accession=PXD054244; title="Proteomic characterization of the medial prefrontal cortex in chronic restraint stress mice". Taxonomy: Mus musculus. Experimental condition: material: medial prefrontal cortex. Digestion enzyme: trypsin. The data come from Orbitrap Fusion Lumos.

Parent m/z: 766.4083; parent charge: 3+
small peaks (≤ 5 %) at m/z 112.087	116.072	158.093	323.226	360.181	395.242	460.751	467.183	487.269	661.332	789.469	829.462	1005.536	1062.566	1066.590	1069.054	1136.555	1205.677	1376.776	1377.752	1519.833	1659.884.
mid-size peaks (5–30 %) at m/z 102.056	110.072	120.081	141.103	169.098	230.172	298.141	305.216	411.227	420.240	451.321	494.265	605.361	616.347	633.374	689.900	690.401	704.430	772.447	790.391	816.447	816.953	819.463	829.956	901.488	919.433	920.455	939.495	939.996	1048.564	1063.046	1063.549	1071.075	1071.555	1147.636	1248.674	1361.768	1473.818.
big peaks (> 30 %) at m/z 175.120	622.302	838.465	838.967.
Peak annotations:
175.120,y1
633.374,y5
789.469,y6
395.242,y6++
689.900,y11++
838.465,y14++
939.495,y16++
420.240,b1
622.302,b3
790.391,b5
919.433,b6
158.093,y1-NH3
616.347,y5-NH3
772.447,y6-NH3
901.488,y7-NH3
1048.564,y8-NH3
1147.636,y9-NH3
1248.674,y10-NH3
1361.768,y11-NH3
829.462,y14-H2O++
829.956,y14-NH3++
141.103,int PA-CO
169.098,int PA
298.141,int PAE
411.227,int PAEL
102.056,E immonium
112.087,R-NH3 immonium
120.081,F immonium
305.216,intact tag
690.401,y11++ isotope
838.967,y14++ isotope
939.996,y16++ isotope
Call: [+304.2071]-DSDPAELTVFERPTFLR (confidence 90%)
Mods: a TMTpro tag on the N-terminus
Molecular formula: C97[13C]7H162N24[15N]2O32
Calculated mass: 2296.2024 Da
Error: +0.3 ppm
Intensity explained: 74%
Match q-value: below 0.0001
Organism: Mus musculus
Precursor neutral mass: 2296.203 Da
Residues whose order the peaks leave open: S2-D3, P4-A5, L7-E11, P13-L16